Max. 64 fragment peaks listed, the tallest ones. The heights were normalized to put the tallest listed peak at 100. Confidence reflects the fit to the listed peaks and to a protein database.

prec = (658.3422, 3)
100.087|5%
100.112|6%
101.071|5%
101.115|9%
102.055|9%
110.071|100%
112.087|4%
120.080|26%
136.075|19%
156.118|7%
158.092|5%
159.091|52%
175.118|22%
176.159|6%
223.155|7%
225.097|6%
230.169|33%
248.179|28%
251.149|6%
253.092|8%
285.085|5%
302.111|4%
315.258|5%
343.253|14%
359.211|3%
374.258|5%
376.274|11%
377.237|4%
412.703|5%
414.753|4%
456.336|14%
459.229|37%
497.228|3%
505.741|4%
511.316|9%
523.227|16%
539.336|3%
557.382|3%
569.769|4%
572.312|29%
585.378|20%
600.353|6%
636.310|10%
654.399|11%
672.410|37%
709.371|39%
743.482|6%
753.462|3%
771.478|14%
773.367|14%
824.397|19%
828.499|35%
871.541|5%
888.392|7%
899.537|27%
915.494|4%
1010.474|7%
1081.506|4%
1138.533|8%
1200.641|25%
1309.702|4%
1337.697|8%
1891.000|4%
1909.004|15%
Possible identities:
- (tmt)-LLESVGAWDHISNM(ox)R (almost certain)
Mods: a TMT 6/10/11-plex tag on the N-terminus and oxidation on M14
Chemical formula: C83[13C]4H138N23[15N]O26S
Monoisotopic mass: 1972.0039 Da
Matched intensity: 77%
Bonds covered: 12 of 14
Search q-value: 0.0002
Taxon: Nematostella vectensis
Measured neutral mass: 1972.005 Da
Residues whose order the peaks leave open: S12-M14
Peak annotations: 110.071 -> Imm-H; 159.091 -> Imm-W; 709.371 -> y6-CH4SO; 459.229 -> y4-CH4SO; 672.410 -> b4; 828.499 -> b6; 230.169 -> intact tag; 572.312 -> y5-CH4SO; 899.537 -> b7; 1200.641 -> b9; 175.118 -> y1; 585.378 -> b3; 824.397 -> y7-CH4SO; 523.227 -> y4; 771.478 -> b5; 456.336 -> b2; 773.367 -> y6; 343.253 -> b1; 654.399 -> b4-H2O; 636.310 -> y5; 102.055 -> Imm-E; 1138.533 -> y10-CH4SO; 253.092 -> int DH; 1337.697 -> b10; 223.155 -> int HI-CO; 888.392 -> y7; 1010.474 -> y8-CH4SO; 743.482 -> a5; 225.097 -> int DH-CO; 251.149 -> int HI; 315.258 -> a1; 158.092 -> y1-NH3; 871.541 -> a7; 1309.702 -> a10; 302.111 -> int WD; 112.087 -> Imm-R-NH3; 1081.506 -> y9-CH4SO; 753.462 -> b5-H2O; 557.382 -> a3

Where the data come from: Sample source (organism): Nematostella vectensis. Conditions of this sample: material: decellularized mesoglea (extracellular matrix). Protease for the digest: trypsin. Acquisition instrument: Q Exactive.